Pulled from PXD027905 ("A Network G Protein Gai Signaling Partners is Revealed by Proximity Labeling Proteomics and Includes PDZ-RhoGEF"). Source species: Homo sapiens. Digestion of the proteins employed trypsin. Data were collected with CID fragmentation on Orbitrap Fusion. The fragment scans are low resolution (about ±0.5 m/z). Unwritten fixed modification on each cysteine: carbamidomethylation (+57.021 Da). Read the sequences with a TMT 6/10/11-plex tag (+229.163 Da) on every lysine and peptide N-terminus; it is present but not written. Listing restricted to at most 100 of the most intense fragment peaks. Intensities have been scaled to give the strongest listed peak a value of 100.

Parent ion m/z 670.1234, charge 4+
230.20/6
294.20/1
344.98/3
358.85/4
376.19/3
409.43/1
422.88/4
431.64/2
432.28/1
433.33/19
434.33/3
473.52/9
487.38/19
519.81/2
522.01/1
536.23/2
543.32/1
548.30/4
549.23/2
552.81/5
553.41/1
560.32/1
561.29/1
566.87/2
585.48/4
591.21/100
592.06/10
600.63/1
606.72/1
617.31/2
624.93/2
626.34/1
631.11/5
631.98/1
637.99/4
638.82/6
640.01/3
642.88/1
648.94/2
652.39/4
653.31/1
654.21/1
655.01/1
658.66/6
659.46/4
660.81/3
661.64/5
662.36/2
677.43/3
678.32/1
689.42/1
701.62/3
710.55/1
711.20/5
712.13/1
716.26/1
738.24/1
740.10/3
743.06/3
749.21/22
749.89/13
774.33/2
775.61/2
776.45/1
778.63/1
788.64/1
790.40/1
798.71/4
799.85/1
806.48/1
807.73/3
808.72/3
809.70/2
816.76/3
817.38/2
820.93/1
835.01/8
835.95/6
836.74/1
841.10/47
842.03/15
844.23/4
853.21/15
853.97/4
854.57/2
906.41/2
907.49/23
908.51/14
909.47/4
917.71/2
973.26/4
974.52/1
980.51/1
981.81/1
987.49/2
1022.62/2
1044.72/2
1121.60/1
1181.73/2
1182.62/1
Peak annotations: b(2)++ 358.85 | y(1) 376.19 | b(3)++ 422.88 | y(2) 433.33 | y(2) M+1 434.33 | b(4)++ 487.38 | y(3) 548.30 | b(9)+++ 591.21 | y(4) 677.43 | y(4) M+1 678.32 | y(9)++ 740.10 | b(13)+++ 749.21 | y(11)++ 853.21 | y(6) 907.49 | y(6) M+1 908.51 | y(12)++ 917.71 | y(7) 1022.62 | b(6)-H2O 1181.73 | b(6)-H2O M+1 1182.62
Proposed peptides: {"KEQEPEKVDTEEDGK": "99%"}
Modified residues: only the fixed ones
Chemical formula: C104[13C]16H197N23[15N]4O40
Precursor mass error: +0.6 ppm
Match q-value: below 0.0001
From protein: A-kinase anchor protein 12 (AKAP12, Q02952)
Residues the ladder does not order: K1-E2, P5-E6, K7-V8, T10-E11